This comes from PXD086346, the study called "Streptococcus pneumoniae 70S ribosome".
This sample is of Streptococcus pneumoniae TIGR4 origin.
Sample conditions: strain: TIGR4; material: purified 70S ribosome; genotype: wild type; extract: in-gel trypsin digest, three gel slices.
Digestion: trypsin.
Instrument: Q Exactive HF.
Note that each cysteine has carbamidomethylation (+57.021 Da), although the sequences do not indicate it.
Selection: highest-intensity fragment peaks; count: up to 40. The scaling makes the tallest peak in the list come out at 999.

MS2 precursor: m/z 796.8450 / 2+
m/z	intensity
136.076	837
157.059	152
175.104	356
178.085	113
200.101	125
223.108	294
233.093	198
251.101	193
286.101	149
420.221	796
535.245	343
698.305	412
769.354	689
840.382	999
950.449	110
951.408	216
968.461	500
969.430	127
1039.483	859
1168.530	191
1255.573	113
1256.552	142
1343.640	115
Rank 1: YSSSEAQAAYDSASR
Reliability: confident
Other contenders: nothing close
Molecular formula: C65H97N19O28; Error: +0.3 ppm; Explained intensity: 84%
Annotation: 840.382 = y8 | 1039.483 = y10 | 136.076 = imm Y | 420.221 = y4 | 769.354 = y7 | 968.461 = y9 | 698.305 = y6 | 535.245 = y5 | 223.108 = a2 | 951.408 = y9-NH3 | 233.093 = b2-H2O | 251.101 = b2 | 1168.530 = y11 | 1255.573 = y12 | 950.449 = y9-H2O